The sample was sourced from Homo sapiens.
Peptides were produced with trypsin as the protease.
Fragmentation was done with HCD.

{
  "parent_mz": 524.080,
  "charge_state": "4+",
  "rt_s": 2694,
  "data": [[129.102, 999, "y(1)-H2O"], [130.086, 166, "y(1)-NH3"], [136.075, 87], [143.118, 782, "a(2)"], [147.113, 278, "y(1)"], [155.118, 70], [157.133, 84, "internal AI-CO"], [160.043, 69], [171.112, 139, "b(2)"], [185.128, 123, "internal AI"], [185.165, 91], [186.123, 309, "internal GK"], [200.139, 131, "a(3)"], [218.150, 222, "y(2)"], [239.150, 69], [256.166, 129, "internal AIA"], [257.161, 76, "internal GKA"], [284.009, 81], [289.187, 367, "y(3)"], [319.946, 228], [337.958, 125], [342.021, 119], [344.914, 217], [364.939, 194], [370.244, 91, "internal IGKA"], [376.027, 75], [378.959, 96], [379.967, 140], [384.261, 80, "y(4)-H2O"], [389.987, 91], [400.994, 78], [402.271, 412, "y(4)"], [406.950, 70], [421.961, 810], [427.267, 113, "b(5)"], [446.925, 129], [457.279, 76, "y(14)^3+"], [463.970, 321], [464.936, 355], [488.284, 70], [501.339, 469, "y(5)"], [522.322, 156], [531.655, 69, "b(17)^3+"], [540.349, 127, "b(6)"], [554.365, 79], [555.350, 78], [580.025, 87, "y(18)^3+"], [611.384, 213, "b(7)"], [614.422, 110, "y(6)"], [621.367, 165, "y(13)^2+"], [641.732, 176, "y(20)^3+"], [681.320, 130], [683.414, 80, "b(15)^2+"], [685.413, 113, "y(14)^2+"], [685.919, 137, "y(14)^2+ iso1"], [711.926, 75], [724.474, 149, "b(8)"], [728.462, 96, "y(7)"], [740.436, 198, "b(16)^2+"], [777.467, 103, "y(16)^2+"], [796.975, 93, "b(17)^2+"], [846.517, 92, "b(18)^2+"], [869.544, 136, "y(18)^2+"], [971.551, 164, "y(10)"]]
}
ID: GIGKAIALKAAKDGANIVIAAK
Confidence in the match: strong
Mods: none; Formula: C94H169N27O26; Calculated mass: 2092.2732 Da; Explained intensity: 64%; Bonds covered: 15 of 21; Source protein: Hydroxysteroid dehydrogenase-like protein 2 (HSDL2, Q6YN16); Residues: 21-42; Observed mass: 2092.291 Da; Residues whose order the peaks leave open: G1-I2, G3-K4, A10-K12, D13-A15